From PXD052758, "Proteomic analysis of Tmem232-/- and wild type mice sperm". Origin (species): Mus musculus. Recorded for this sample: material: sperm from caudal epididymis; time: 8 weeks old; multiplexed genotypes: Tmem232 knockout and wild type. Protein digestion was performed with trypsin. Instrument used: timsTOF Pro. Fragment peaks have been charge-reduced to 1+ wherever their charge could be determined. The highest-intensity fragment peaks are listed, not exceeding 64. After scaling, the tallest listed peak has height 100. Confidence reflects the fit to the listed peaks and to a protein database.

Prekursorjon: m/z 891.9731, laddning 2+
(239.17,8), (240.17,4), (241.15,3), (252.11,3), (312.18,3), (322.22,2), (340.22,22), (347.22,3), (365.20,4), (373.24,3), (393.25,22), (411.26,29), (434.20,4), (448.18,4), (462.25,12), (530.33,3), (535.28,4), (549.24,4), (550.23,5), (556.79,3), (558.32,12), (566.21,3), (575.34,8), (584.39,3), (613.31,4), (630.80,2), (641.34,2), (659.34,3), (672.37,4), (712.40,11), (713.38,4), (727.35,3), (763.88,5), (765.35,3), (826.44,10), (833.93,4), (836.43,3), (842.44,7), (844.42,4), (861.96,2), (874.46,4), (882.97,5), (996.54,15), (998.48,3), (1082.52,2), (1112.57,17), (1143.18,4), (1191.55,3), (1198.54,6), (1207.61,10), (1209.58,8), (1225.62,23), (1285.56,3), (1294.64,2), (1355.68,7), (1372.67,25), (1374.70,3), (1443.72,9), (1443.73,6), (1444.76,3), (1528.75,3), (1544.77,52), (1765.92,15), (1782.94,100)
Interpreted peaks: 462.25 [y4], 575.34 [y5 +L], 712.40 [y6 +H], 826.44 [y7 +N], 996.54 [y9 +GL], 1225.62 [y11 +ND], 613.31 [y11(2+)], 1372.67 [y12 +F], 1443.73 [y13 +A], 1544.77 [y14 +T], 239.17 [b2 +(+26.02)-VI], 340.22 [b3 +T], 411.26 [b4 +A], 558.32 [b5 +F], 672.37 [b6 +N], 844.42 [b8 +DG], 1207.61 [y11-18], 1355.68 [y12-17], 763.88 [y14-18(2+)], 322.22 [b3-18], 393.25 [b4-18], 530.33 [a5], 882.97 [parent-18(2+)], 1782.94 [parent], 434.20 [internal-TAFN], 448.18 [internal-AFND]
Best match: (+26.02)-VITAFNDGLNHLDSLK [75%]
Observed mass: 1781.932 Da